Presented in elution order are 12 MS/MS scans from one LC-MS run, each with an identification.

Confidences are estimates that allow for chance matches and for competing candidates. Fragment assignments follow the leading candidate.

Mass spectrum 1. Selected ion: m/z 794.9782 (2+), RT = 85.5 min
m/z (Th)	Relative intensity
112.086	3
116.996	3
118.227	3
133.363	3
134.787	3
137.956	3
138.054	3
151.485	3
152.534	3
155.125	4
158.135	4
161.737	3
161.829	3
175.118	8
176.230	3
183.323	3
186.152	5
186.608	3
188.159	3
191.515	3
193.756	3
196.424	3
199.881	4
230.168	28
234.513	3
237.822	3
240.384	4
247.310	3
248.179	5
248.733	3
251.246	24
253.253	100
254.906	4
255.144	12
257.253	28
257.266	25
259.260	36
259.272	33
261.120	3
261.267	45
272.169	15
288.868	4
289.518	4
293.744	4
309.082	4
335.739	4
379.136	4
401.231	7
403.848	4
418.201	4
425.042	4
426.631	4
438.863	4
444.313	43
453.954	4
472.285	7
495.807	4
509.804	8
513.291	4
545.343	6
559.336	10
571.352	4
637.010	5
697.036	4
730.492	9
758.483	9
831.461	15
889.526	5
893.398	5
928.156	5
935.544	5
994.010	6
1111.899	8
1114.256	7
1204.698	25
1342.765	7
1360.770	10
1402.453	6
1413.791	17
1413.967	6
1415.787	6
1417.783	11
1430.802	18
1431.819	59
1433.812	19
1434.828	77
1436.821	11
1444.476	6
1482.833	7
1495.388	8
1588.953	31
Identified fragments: 175.118 y1 +R; 272.169 y2 +P; 472.285 y4 +SL; 571.352 y5 +V; 831.461 y7 +PY; 401.231 b2 +[+229.1629]-GN; 758.483 b3 +K[+229.1629]; 509.804 b5++ +PY; 559.336 b6++ +V; 1204.698 b7 +S; 255.144 y2-NH3; 730.492 a3; 1588.953 prec; 112.086 imm(R-NH3); 230.168 cleaved tag
What it could be:
#1 [+229.1629]-GNK[+229.1629]PYVSLPR	strong, 90%
Formula: C67[13C]8H123N17[15N]2O18 | Theoretical neutral mass: 1587.9503 Da | Bond coverage: 7 of 9 | Protein's organism: Mytilus galloprovincialis

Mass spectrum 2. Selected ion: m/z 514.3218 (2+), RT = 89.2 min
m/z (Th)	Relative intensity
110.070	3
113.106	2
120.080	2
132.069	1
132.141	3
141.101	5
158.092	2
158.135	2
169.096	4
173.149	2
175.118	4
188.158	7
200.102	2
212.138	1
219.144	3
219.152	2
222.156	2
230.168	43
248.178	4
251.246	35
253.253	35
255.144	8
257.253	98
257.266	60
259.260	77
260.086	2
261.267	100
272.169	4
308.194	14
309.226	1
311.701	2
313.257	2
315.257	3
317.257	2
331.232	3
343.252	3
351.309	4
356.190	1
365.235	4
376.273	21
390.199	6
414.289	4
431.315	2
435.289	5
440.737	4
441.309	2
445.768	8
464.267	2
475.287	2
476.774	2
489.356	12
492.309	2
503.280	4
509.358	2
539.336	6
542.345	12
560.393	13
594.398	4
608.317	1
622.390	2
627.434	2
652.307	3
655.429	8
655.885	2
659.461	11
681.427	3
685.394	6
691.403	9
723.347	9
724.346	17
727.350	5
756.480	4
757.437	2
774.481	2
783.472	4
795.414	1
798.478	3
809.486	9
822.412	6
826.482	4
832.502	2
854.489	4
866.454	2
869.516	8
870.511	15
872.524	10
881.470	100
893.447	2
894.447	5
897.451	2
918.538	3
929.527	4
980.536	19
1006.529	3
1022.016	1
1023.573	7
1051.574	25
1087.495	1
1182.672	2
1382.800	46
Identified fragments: 175.118 y1 +R; 272.169 y2 +P; 685.394 y6; 343.252 b1 +[+229.1629]-L; 414.289 b2 +A; 542.345 b3 +Q; 655.429 b4 +L; 756.480 b5 +T; 158.092 y1-NH3; 255.144 y2-NH3; 356.190 y3-NH3; 315.257 a1; 627.434 a4; 230.168 cleaved tag
What it could be:
#1 [+229.1629]-LAQLTPR	strong, 90%
Formula: C43[13C]4H83N12[15N]O12 | Theoretical neutral mass: 1026.6389 Da | Bond coverage: 6 of 6 | Protein's organism: Mytilus galloprovincialis

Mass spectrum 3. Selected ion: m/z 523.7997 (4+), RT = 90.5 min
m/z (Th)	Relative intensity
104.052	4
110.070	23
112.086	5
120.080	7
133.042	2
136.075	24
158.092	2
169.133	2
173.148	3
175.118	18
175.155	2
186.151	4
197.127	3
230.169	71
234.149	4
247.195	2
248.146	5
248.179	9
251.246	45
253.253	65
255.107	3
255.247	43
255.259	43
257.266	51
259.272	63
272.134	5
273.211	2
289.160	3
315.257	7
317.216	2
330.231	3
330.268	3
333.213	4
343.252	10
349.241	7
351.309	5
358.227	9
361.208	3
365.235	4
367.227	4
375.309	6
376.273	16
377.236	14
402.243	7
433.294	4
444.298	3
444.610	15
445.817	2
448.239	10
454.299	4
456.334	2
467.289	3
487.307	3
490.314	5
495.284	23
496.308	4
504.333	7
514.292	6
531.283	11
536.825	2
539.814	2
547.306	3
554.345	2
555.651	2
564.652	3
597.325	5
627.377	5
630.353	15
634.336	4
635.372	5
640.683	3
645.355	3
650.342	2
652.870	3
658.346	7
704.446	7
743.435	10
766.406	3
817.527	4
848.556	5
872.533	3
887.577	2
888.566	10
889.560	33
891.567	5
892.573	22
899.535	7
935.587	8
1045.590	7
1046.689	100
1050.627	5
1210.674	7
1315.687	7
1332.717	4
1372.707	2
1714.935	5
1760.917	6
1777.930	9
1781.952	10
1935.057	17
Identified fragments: 175.118 y1 +R; 289.160 y2 +N; 402.243 y3 +L; 531.283 y4 +E; 630.353 y5 +V; 743.435 y6 +L; 899.535 y7 +R; 361.208 b1 +[+229.1629]-M; 448.239 b2 +S; 547.306 b3 +V; 634.336 b4 +S; 539.814 b6++ +SK[+229.1629]; 597.325 b7++ +D; 158.092 y1-NH3; 272.134 y2-NH3; 1332.717 b8-NH3; 333.213 a1; 104.052 imm(M); 112.086 imm(R-NH3); 230.169 cleaved tag
What it could be:
#1 [+229.1629]-MSVSSK[+229.1629]DRLVELNR	strong, 90%
Formula: C83[13C]8H160N24[15N]2O27S | Theoretical neutral mass: 2091.1876 Da | Bond coverage: 12 of 13

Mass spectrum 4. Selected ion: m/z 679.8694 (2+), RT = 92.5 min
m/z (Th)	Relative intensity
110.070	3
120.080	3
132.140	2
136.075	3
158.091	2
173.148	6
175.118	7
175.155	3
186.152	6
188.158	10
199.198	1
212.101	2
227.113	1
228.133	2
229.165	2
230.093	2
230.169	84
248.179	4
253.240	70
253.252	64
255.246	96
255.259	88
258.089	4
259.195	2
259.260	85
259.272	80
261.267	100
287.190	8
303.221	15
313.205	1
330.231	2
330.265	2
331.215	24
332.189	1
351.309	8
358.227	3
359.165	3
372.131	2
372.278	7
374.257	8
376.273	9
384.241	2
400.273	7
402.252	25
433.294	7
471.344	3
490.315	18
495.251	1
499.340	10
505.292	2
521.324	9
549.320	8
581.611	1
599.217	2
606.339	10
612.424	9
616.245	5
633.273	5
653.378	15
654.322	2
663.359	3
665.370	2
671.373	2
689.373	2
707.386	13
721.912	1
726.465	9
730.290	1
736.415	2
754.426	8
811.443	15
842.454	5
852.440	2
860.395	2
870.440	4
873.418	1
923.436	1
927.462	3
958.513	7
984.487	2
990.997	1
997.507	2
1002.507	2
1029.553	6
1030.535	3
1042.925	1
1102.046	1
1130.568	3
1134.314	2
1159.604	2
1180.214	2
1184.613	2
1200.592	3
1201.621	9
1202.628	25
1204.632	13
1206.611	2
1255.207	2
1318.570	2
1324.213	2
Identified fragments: 175.118 y1 +R; 633.273 y5; 860.395 y7 +LN; 287.190 b1 +[+229.1629]-G; 400.273 b2 +L; 499.340 b3 +V; 612.424 b4 +L; 726.465 b5 +N; 1184.613 b9; 158.091 y1-NH3; 359.165 y3-NH3; 616.245 y5-NH3; 730.290 y6-NH3; 259.195 a1; 372.278 a2; 471.344 a3; 230.169 cleaved tag
What it could be:
#1 [+229.1629]-GLVLNPC[+57.0215]NSR	strong, 90%
Formula: C54[13C]4H100N17[15N]O17S | Theoretical neutral mass: 1357.7339 Da | Bond coverage: 6 of 9 | Protein's organism: Mytilus galloprovincialis
Further peaks fit a co-eluting peptide: [+229.1629]-TAFGTYGGK[+229.1629] (2+), giving 376.273 y1; 402.252 b2; 433.294 y2; 490.315 y3; 549.320 b3; 606.339 b4; 653.378 y4; 707.386 b5; 754.426 y5; 811.443 y6; 958.513 y7; 984.487 b8; 1029.553 y8

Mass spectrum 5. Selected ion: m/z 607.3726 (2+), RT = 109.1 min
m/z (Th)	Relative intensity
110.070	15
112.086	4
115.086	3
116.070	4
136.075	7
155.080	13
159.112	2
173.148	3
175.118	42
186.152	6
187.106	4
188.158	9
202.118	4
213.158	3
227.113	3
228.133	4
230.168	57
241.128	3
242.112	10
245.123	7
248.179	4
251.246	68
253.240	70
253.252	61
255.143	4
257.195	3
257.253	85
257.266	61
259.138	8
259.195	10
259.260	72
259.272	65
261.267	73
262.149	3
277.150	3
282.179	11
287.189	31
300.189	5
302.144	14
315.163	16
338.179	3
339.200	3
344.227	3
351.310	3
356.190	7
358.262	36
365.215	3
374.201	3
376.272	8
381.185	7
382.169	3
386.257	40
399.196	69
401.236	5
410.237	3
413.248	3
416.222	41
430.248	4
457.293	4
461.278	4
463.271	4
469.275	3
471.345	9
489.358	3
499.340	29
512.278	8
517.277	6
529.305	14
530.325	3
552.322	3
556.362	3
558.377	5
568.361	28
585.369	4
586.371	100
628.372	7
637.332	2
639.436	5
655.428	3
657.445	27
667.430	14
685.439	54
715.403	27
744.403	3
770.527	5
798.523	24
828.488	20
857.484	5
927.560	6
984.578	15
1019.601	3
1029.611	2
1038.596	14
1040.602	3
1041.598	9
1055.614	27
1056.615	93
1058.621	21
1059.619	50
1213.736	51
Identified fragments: 175.118 y1 +R; 262.149 y2 +S; 416.222 y4 +PG; 529.305 y5 +L; 628.372 y6 +V; 715.403 y7 +S; 828.488 y8 +I; 927.560 y9 +V; 287.189 b1 +[+229.1629]-G; 386.257 b2 +V; 499.340 b3 +I; 586.371 b4 +S; 685.439 b5 +V; 798.523 b6 +L; 245.123 y2-NH3; 302.144 y3-NH3; 399.196 y4-NH3; 512.278 y5-NH3; 568.361 b4-H2O; 667.430 b5-H2O; 259.195 a1; 358.262 a2; 471.345 a3; 558.377 a4; 657.445 a5; 770.527 a6; 1213.736 prec; 242.112 int(PGS); 282.179 int(VIS-H2O); 300.189 int(VIS); 112.086 imm(R-NH3); 230.168 cleaved tag
What it could be:
#1 [+229.1629]-GVISVLPGSR	very strong, 99%
Formula: C51[13C]4H97N14[15N]O15 | Theoretical neutral mass: 1212.7393 Da | Bond coverage: 8 of 9 | Protein's organism: Mytilus galloprovincialis

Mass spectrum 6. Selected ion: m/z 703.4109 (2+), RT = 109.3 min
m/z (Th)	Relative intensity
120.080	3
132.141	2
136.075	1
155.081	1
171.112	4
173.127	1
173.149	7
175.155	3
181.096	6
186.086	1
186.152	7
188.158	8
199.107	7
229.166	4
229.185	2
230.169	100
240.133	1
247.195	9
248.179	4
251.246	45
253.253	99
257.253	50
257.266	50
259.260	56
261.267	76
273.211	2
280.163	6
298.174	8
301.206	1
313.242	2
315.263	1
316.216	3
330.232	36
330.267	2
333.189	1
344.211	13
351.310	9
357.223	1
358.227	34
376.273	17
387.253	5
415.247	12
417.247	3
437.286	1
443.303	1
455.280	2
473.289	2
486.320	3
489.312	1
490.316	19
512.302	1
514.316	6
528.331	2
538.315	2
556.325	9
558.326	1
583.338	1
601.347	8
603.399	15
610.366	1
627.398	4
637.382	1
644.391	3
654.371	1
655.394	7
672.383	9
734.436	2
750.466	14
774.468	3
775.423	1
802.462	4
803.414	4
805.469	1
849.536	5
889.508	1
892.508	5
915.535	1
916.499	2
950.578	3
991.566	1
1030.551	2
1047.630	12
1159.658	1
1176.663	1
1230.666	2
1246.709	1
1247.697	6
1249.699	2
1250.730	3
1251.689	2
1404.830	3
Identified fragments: 376.273 y1 +K[+229.1629]; 490.316 y2 +N; 603.399 y3 +L; 734.436 y4 +M; 805.469 y5 +A; 892.508 y6 +S; 991.566 y7 +V; 344.211 b1 +[+229.1629]-N; 415.247 b2 +A; 514.316 b3 +V; 601.347 b4 +S; 672.383 b5 +A; 916.499 b7 +ML; 1030.551 b8 +N; 473.289 y2-NH3; 583.338 b4-H2O; 654.371 b5-H2O; 316.216 a1; 387.253 a2; 486.320 a3; 644.391 a5; 230.169 cleaved tag
What it could be:
#1 [+229.1629]-NAVSAMLNK[+229.1629]	strong, 90%
Formula: C55[13C]8H110N14[15N]2O17S | Theoretical neutral mass: 1404.8165 Da | Bond coverage: 8 of 8

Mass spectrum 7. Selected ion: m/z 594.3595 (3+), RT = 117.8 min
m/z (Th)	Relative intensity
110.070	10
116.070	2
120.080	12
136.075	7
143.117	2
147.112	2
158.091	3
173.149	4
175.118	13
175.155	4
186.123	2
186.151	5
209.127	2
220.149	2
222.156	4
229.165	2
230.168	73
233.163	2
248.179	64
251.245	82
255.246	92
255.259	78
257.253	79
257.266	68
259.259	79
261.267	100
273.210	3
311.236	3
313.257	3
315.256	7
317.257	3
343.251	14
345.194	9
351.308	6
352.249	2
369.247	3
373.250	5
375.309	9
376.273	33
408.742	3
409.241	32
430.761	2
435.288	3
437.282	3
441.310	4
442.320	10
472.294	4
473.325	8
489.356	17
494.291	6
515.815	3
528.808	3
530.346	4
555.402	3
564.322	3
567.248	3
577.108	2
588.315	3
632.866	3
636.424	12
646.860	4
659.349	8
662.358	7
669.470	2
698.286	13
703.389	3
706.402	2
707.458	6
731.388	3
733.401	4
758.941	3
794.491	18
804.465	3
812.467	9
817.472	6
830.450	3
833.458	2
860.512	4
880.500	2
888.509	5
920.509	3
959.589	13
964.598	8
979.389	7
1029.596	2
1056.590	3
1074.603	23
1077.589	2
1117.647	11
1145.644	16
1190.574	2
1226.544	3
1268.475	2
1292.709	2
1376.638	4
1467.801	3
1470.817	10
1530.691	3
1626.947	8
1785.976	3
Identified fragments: 376.273 y1 +K[+229.1629]; 489.356 y2 +L; 636.424 y3 +F; 707.458 y4 +A; 794.491 y5 +S; 964.598 y7 +AV; 345.194 b1 +[+229.1629]-D; 817.472 b3 +K[+229.1629]D; 409.241 b3++; 888.509 b4 +A; 494.291 b5++ +V; 1074.603 b6 +S; 1145.644 b7 +A; 1292.709 b8 +F; 646.860 b8++; 1056.590 b6-H2O; 528.808 b6-H2O++; 564.322 b7-H2O++; 860.512 a4; 1117.647 a7; 120.080 imm(F); 230.168 cleaved tag
What it could be:
#1 [+229.1629]-DK[+229.1629]DAVSAFLK[+229.1629]	very strong, 99%
Formula: C73[13C]12H140N15[15N]3O22 | Theoretical neutral mass: 1780.0703 Da | Bond coverage: 8 of 9 | Protein's organism: Mytilus galloprovincialis

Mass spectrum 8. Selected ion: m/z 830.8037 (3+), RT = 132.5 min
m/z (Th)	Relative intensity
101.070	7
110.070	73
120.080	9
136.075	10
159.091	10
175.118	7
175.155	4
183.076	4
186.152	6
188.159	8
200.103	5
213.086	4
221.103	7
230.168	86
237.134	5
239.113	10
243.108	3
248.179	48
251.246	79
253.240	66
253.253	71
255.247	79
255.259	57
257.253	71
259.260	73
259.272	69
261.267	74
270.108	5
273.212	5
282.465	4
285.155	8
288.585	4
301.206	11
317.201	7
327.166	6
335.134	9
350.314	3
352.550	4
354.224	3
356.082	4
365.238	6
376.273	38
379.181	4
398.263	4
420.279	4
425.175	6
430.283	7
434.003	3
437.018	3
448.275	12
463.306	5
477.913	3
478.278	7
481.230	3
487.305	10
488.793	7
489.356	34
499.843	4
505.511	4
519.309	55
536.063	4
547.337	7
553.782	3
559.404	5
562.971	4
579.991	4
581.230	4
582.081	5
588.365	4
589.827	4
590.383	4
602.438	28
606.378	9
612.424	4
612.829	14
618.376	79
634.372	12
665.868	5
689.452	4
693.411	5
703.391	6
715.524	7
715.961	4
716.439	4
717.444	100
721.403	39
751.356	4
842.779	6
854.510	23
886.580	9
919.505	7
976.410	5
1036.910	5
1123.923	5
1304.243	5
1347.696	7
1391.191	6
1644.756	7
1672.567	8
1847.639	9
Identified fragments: 376.273 y1 +K[+229.1629]; 489.356 y2 +L; 602.438 y3 +I; 715.524 y4 +I; 886.580 y6 +GN; 301.206 b1 +[+229.1629]-A; 448.275 b2 +F; 519.309 b3 +A; 618.376 b4 +V; 717.444 b5 +V; 854.510 b6 +H; 478.278 b7++ +T; 612.829 b10-H2O++; 273.212 a1; 420.279 a2; 590.383 a4; 689.452 a5; 285.155 int(GNI); 335.134 int(YGN); 425.175 int(HTGE); 101.070 imm(Q); 110.070 imm(H); 120.080 imm(F); 136.075 imm(Y); 230.168 cleaved tag
What it could be:
#1 [+229.1629]-AFAVVHTGETAQYGNIILK[+229.1629]	very strong, 99%
Formula: C109[13C]8H186N26[15N]2O31 | Theoretical neutral mass: 2489.4048 Da | Bond coverage: 12 of 18 | Protein's organism: Mytilus galloprovincialis

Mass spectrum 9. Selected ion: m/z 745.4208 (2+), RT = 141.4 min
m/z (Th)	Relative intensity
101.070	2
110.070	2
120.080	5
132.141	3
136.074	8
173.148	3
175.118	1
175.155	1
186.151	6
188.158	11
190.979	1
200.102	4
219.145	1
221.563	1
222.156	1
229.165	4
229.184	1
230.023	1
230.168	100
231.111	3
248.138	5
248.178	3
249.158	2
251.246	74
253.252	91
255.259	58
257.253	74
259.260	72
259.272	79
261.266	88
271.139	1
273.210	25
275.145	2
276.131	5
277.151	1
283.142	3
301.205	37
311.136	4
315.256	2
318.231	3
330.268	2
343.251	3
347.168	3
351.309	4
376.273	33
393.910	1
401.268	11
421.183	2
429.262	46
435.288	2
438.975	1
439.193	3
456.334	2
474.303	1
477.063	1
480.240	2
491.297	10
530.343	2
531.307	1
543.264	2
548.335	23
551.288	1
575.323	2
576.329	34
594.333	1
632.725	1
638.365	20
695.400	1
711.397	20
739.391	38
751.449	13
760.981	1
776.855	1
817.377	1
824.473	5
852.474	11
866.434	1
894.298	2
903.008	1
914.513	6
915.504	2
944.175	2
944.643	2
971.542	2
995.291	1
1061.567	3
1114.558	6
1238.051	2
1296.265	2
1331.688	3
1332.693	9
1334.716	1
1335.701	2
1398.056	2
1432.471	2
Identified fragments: 376.273 y1 +K[+229.1629]; 491.297 y2 +D; 638.365 y3 +F; 751.449 y4 +I; 914.513 y5 +Y; 301.205 b1 +[+229.1629]-A; 429.262 b2 +Q; 576.329 b3 +F; 739.391 b4 +Y; 852.474 b5 +I; 1114.558 b7 +FD; 273.210 a1; 401.268 a2; 548.335 a3; 711.397 a4; 439.193 int(QFY); 101.070 imm(Q); 120.080 imm(F); 136.074 imm(Y); 230.168 cleaved tag
What it could be:
#1 [+229.1629]-AQFYIFDK[+229.1629]	very strong, 99%
Formula: C67[13C]8H110N12[15N]2O17 | Theoretical neutral mass: 1488.8382 Da | Bond coverage: 7 of 7 | Protein's organism: Mytilus galloprovincialis

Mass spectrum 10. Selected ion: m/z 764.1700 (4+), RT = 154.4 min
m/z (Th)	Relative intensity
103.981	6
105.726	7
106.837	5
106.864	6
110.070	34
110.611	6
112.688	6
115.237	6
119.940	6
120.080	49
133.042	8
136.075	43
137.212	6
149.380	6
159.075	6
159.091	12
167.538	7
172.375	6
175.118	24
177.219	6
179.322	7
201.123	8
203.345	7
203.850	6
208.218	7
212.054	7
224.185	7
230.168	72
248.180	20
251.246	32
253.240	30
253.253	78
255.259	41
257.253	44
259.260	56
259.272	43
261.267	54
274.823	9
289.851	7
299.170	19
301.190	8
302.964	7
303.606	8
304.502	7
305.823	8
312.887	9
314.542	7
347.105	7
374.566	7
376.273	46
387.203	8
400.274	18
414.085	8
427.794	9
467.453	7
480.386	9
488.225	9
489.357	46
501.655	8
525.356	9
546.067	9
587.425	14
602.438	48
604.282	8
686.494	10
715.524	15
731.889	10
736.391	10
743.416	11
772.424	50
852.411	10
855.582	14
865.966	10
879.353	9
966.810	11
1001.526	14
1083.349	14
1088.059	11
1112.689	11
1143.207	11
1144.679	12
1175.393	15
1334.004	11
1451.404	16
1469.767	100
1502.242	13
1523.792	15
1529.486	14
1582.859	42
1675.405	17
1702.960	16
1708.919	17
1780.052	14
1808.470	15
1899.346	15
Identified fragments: 376.273 y1 +K[+229.1629]; 489.357 y2 +L; 602.438 y3 +L; 715.524 y4 +L; 587.425 b1 +[+229.1629]-K[+229.1629]; 686.494 b2 +V; 427.794 b4++ +PA; 1469.767 b9; 1582.859 b10 +I; 387.203 int(C[+57.0215]LL); 120.080 imm(F); 133.042 imm(C(cam)); 136.075 imm(Y); 230.168 cleaved tag
What it could be:
#1 [+229.1629]-K[+229.1629]VPAPNC[+57.0215]EDIFYAGTGC[+57.0215]LLLK[+229.1629]	strong, 90%
Formula: C130[13C]12H228N29[15N]3O37S2 | Theoretical neutral mass: 3052.6698 Da | Bond coverage: 9 of 20 | Protein's organism: Mytilus galloprovincialis

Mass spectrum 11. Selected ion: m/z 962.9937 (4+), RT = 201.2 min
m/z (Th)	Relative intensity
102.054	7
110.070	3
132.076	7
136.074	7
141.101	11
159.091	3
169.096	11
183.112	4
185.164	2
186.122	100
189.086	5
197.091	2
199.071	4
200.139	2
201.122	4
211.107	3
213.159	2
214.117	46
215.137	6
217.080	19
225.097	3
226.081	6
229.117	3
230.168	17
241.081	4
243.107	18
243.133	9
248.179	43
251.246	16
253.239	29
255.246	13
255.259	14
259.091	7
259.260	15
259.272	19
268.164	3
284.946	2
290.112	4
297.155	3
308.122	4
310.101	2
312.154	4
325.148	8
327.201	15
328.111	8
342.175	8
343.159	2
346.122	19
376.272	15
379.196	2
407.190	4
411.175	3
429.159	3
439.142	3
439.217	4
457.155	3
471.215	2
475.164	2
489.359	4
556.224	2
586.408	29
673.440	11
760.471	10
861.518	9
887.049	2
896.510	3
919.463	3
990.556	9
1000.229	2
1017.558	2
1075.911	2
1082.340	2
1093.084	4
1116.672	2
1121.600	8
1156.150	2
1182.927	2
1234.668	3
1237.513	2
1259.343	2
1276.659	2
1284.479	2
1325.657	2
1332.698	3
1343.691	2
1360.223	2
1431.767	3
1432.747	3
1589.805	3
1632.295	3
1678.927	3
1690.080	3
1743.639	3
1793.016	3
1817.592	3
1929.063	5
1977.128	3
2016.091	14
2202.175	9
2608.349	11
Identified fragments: 376.272 y1 +K[+229.1629]; 489.359 y2 +L; 586.408 y3 +P; 673.440 y4 +S; 760.471 y5 +S; 861.518 y6 +T; 990.556 y7 +E; 1121.600 y8 +M; 1431.767 y11-H2O; 1432.747 y11-NH3; 102.054 imm(E); 110.070 imm(H); 136.074 imm(Y); 159.091 imm(W); 230.168 cleaved tag
What it could be:
#1 [+229.1629]-NVLESEEVNQVGSYVWSHLTNLMETSSPLK[+229.1629]	strong, 90%
Formula: C164[13C]8H272N40[15N]2O55S | Theoretical neutral mass: 3847.9708 Da | Bond coverage: 8 of 29

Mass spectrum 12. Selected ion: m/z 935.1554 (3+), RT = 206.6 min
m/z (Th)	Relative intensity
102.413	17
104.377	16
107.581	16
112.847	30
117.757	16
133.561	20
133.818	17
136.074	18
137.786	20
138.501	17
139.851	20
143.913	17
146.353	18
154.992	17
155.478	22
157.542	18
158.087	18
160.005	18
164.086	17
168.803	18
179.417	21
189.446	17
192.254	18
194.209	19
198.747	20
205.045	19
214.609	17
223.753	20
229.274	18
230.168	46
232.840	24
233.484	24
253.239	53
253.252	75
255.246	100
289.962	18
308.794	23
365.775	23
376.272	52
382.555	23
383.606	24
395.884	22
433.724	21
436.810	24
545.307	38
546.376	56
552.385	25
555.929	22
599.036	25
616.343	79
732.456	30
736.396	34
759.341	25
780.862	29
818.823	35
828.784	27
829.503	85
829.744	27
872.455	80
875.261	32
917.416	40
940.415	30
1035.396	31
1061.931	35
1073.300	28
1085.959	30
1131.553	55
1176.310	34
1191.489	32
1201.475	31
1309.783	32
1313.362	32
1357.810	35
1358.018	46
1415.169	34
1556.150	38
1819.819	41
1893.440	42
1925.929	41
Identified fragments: 376.272 y1 +K[+229.1629]; 546.376 y3 +GI; 732.456 y4 +W; 829.503 y5 +P; 545.307 b3 +[+229.1629]-DSI; 616.343 b4 +A; 872.455 b6 +QQ; 1131.553 b8 +MQ; 230.168 cleaved tag
What it could be:
#1 [+229.1629]-DSIAQQMQAILDQSTDPWGIK[+229.1629]	strong, 90%
Formula: C117[13C]8H201N29[15N]2O39S | Theoretical neutral mass: 2802.4628 Da | Bond coverage: 8 of 20 | Protein's organism: Mytilus galloprovincialis

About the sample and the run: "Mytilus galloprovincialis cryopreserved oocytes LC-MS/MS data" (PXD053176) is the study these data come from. The sample originates from Mytilus galloprovincialis. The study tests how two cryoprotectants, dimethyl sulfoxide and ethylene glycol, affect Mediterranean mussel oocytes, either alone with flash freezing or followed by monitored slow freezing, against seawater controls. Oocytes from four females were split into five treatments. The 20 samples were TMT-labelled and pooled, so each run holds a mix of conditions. Recorded for this sample: material: oocytes; multiplexed conditions: seawater control, DMSO 1.5 M, ethylene glycol 1.5 M, each cryoprotectant with flash freezing or monitored slow freezing; fraction: 7. Digestion enzyme: trypsin. Which instrument? LTQ Orbitrap Elite.